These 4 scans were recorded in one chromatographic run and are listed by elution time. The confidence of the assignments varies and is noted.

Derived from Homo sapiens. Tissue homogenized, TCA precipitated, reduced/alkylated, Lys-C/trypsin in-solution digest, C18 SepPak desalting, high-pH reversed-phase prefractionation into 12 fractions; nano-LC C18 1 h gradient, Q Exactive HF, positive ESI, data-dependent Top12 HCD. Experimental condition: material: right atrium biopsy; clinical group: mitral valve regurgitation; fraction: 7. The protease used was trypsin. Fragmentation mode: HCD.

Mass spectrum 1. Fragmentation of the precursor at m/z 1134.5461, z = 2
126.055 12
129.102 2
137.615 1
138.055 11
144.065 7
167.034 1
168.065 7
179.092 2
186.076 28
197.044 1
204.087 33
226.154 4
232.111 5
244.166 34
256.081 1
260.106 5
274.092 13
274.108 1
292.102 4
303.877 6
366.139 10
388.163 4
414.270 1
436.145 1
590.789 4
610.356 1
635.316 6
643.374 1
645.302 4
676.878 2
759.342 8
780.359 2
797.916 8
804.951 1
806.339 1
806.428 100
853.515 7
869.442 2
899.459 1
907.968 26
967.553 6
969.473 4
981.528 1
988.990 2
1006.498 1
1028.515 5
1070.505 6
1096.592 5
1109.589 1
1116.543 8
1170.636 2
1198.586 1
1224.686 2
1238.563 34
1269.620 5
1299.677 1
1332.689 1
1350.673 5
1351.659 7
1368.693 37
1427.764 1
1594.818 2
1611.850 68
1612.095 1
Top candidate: C(cam)VQKENPLT(O-HexNAc1Hex1NeuAc1)QAVPK
Confidence: highly likely
Mods: carbamidomethylation on C1 and O-linked sugar of composition HexNAc1Hex1NeuAc1 on T9; Mass error: +2.2 ppm; Matched intensity: 81%; Taxon: Homo sapiens
Peak assignments: 129.102 is y1-H2O, 138.055 is HexNAc fragment, 144.065 is HexNAc fragment, 168.065 is HexNAc-2H2O, 186.076 is HexNAc-H2O, 204.087 is HexNAc, 226.154 is y2-H2O, 232.111 is a2, 244.166 is y2, 260.106 is b2, 274.092 is NeuAc-H2O, 292.102 is NeuAc, 366.139 is HexHexNAc, 388.163 is b3, 414.270 is y4, 590.789 is b10-H2O++, 610.356 is internal PLTQAV, 635.316 is b11++, 643.374 is y6, 645.302 is b5, 676.878 is y12++, 759.342 is b6, 806.428 is Y0++, 853.515 is y8, 907.968 is Y1++, 967.553 is y9, 969.473 is b8, 1096.592 is y10, 1198.586 is b10, 1224.686 is y11, 1269.620 is b11, 1350.673 is b12-H2O, 1351.659 is b12-NH3, 1368.693 is b12, 1611.850 is Y0

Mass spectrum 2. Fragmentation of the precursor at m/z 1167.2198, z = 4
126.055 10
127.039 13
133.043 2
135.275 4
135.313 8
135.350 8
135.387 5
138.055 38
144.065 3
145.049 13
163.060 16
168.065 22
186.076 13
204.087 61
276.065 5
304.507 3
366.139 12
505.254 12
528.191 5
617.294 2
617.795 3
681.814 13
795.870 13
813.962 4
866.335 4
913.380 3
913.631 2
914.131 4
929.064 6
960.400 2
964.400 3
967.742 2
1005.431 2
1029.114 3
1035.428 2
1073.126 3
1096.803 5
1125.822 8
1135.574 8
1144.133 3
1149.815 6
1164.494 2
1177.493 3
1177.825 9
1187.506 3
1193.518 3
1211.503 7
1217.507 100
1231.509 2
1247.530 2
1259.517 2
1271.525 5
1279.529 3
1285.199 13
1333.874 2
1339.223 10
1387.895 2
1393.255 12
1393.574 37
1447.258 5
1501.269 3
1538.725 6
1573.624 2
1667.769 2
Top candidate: C(cam)DSGFALDSEERN(HexNAc2Hex5)C(cam)TDIDEC(cam)RISPDLC(cam)GR picked at isotope +2
Confidence: highly likely
Mods: carbamidomethylation on C1, an N-glycan of composition HexNAc2Hex5 on N13, carbamidomethylation on C14, carbamidomethylation on C20 and carbamidomethylation on C27; Matched intensity: 59%; Taxon: Homo sapiens
Peak assignments: 133.043 is a1, 138.055 is HexNAc fragment, 144.065 is HexNAc fragment, 168.065 is HexNAc-2H2O, 186.076 is HexNAc-H2O, 204.087 is HexNAc, 276.065 is b2, 366.139 is HexHexNAc, 505.254 is y4, 528.191 is Hex2HexNAc, 617.294 is y10++, 617.795 is y10++ isotope, 681.814 is y11++, 795.870 is y13++, 866.335 is b8, 913.380 is Y1++++, 913.631 is Y1++++ isotope, 1029.114 is y26+++, 1149.815 is Y0+++, 1217.507 is Y1+++, 1285.199 is Y2+++, 1339.223 is Y3+++, 1447.258 is Y5+++

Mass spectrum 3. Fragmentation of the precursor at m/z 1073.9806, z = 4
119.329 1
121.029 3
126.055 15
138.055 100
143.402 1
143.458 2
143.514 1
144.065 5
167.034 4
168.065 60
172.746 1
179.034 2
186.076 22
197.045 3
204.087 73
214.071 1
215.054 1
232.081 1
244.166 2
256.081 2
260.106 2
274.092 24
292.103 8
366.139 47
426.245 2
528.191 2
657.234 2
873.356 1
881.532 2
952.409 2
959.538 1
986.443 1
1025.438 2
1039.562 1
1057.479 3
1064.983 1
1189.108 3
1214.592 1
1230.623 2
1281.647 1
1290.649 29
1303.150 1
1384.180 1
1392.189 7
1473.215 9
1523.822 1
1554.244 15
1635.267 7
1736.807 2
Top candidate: VC(cam)QDC(cam)PLLAPLN(HexNAc4Hex5NeuAc1)DTRVVHAAK picked at isotope +2
Confidence: highly likely
Mods: carbamidomethylation on C2, carbamidomethylation on C5 and an N-glycan of composition HexNAc4Hex5NeuAc1 on N12; Matched intensity: 88%; Taxon: Homo sapiens
Peak assignments: 138.055 is HexNAc fragment, 144.065 is HexNAc fragment, 168.065 is HexNAc-2H2O, 186.076 is HexNAc-H2O, 204.087 is HexNAc, 260.106 is b2, 274.092 is NeuAc-H2O, 292.103 is NeuAc, 366.139 is HexHexNAc, 426.245 is y4, 528.191 is Hex2HexNAc, 657.234 is HexHexNAcNeuAc, 873.356 is b7, 881.532 is y8, 986.443 is b8, 1057.479 is b9, 1189.108 is Y0++, 1290.649 is Y1++, 1392.189 is Y2++, 1473.215 is Y3++, 1554.244 is Y4++, 1635.267 is Y5++, 1736.807 is b15-NH3

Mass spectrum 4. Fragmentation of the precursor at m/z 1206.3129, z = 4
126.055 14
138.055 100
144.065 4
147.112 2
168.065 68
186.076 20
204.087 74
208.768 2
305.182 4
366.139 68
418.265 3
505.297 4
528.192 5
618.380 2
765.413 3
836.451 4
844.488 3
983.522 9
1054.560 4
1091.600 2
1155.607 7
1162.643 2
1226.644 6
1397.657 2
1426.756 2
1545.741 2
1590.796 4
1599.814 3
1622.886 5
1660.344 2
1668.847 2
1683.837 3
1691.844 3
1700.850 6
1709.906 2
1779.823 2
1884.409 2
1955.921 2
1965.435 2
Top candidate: no confident match